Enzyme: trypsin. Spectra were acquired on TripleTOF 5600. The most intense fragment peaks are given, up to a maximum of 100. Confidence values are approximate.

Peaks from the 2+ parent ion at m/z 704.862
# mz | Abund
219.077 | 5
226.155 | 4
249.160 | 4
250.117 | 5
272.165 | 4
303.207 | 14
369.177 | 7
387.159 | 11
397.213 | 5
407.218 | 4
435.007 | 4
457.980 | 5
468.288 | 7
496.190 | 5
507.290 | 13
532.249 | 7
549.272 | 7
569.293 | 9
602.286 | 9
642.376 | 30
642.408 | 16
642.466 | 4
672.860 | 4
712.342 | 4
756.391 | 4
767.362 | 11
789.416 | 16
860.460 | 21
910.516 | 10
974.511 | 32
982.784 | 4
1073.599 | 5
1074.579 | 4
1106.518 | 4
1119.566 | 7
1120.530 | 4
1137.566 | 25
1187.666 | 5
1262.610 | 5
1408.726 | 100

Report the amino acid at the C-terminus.
K, lysine.

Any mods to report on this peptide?
Yes, record oxidation on M7.

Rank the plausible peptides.
1) ASIYNAM(ox)PLEGVK - 99%

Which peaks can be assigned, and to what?
y3 303.207, y6 642.376, y7 789.416, y8 860.460, y9 974.511, y10 1137.566, y10++ 569.293, b3 272.165, b5 549.272, b10 1106.518, b12 1262.610, y10-H2O 1119.566, y10-NH3 1120.530, b5-NH3 532.249, b6-H2O 602.286, precursor 1408.726, internal-PLEG 397.213, internal-YNAM(ox) 496.190

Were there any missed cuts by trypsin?
No missed cleavages.

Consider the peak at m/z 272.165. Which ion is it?
m/z 272.165 is assigned as b3, that is, the first 3 residues (ASI), charge 1+.

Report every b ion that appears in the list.
b3, b5, b10 and b12.

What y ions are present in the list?
y3, y6, y7, y8, y9 and y10.